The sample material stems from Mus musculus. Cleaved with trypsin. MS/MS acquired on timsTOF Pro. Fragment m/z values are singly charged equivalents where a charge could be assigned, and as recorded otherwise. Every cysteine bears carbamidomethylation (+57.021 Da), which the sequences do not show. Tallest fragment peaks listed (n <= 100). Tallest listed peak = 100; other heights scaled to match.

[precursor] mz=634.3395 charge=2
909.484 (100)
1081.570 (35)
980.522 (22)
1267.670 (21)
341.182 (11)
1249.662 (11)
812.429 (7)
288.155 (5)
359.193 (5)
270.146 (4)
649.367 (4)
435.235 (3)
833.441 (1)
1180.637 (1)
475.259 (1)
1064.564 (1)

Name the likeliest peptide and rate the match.
#1 SVTAPYK(+86.04)YPR, 90%

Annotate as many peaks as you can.
909.484 -> y6, 1081.570 -> y8, 980.522 -> y7, 1267.670 -> parent, 341.182 -> b4-H2O, 812.429 -> y5, 288.155 -> b3, 359.193 -> b4, 270.146 -> b3-H2O, 649.367 -> y4, 435.235 -> y3, 833.441 -> b7, 1180.637 -> y9, 475.259 -> internal-PYK(+86.04)

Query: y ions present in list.
y3, y4, y5, y6, y7, y8 and y9.

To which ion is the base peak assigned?
Assignment for m/z 909.484: y6, i.e. the last 6 residues (PYKYPR), charge 1+.